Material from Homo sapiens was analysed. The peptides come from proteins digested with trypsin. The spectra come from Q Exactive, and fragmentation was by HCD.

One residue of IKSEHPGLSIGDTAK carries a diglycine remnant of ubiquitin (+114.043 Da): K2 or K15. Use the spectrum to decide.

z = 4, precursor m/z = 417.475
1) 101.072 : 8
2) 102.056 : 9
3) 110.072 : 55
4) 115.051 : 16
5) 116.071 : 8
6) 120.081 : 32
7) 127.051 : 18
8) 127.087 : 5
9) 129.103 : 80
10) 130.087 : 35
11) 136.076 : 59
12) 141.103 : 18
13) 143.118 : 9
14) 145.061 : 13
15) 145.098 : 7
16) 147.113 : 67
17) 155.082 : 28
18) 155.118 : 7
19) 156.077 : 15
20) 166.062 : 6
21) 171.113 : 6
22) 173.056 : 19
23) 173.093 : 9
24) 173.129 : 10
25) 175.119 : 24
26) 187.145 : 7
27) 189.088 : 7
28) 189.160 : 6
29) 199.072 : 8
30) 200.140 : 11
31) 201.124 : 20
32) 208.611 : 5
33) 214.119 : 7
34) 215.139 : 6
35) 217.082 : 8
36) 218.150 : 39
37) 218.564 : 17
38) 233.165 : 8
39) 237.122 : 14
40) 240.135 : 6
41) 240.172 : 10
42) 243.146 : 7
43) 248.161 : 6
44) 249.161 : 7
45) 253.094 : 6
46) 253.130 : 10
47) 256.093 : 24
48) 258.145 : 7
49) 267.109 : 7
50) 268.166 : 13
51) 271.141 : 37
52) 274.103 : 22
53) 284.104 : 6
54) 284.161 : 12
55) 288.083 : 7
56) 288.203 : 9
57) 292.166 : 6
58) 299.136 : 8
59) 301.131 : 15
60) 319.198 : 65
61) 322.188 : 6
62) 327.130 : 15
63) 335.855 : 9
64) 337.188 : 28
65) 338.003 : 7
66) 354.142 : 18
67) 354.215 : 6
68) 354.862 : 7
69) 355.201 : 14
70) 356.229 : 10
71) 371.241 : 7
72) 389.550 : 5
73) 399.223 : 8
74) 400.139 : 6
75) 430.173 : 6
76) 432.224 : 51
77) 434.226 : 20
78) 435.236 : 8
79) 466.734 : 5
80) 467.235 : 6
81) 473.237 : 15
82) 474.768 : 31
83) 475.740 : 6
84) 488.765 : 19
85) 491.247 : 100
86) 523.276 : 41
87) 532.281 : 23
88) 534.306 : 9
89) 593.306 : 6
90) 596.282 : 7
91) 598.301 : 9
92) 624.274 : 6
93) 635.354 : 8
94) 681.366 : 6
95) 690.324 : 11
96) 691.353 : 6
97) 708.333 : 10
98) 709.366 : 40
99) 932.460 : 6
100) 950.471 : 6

There is a fit between y1 at 147.113, y3 at 319.198 and y5 at 491.247 and K2, and none between y1 at 147.113, y3 at 319.198 and y5 at 491.247 and K15. Site assignment: K2 (IK[GG]SEHPGLSIGDTAK).

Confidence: 99%
Fragment ions: immonium E = 102.056, immonium H = 110.072, y1-H2O = 129.103, y1-NH3 = 130.087, y1 = 147.113, y2-H2O = 200.140, y2-NH3 = 201.124, y4-H2O++ = 208.611, y2 = 218.150, internal GLS-H2O = 240.135, internal GDT-H2O = 256.093, internal GLS = 258.145, internal PGL = 268.166, internal GDT = 274.103, y3 = 319.198, internal SEH = 354.142, internal PGLS = 355.201, b2 = 356.229, b7++ = 432.224, y4 = 434.226, y5-H2O = 473.237, b8++ = 488.765, y5 = 491.247, b9-H2O++ = 523.276, b9++ = 532.281, internal K[GG]SEH = 596.282, a5 = 681.366, b5 = 709.366